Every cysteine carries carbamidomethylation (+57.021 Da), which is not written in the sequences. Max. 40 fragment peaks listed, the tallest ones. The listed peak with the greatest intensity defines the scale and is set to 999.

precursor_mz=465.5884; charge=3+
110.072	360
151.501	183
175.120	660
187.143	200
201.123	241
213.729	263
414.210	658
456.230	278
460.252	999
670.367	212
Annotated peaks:
175.120	y1
414.210	b4
110.072	H immonium
456.230	y4
670.367	y6
Hits:
#1 RAADPTLTIGSHR - 90%
Mods: none
Molecular formula: C58H99N21O19
Precursor mass error: +0.5 ppm
Bond coverage: 4 of 12
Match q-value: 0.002

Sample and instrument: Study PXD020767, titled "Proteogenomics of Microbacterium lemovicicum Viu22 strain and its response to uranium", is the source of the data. The sample derives from Microbacterium sp. LEw-1055. Experimental condition: strain: Viu22. The proteins were cleaved with trypsin. The instrument used was Q Exactive HF.